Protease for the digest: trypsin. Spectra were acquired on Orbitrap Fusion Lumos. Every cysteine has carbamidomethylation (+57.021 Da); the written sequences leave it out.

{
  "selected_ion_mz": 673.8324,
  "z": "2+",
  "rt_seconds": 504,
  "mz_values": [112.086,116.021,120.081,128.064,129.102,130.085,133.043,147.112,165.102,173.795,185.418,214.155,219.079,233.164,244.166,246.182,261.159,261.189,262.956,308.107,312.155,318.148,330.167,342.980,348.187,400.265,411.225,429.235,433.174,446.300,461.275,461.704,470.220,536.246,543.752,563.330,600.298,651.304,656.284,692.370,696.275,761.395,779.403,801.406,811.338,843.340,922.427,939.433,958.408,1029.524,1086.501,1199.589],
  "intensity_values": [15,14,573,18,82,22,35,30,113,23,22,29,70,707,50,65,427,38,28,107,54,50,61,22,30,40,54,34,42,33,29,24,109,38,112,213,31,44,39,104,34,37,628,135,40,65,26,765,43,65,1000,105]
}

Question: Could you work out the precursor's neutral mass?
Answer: A neutral mass of 1345.650 Da follows from (m/z − 1.00728) × 2.

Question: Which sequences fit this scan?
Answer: M[+15.9949]AVDLPQDISNK
Confidence: 98%
Alternatives: none

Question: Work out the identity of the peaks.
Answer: 147.112 is y1, 261.159 is y2, 348.187 is y3, 461.275 is y4, 801.406 is y7, 1029.524 is y9, 219.079 is b2, 318.148 is b3, 433.174 is b4, 1086.501 is b10, 129.102 is y1-H2O, 130.085 is y1-NH3

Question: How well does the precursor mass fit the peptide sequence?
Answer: From the calculated m/z, 673.8347, an error of -3.4 ppm follows.

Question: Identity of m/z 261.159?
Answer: The peak at m/z 261.159 comes from y2, that is, the last 2 residues (NK), charge 1+.

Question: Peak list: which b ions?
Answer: b2, b3, b4 and b10.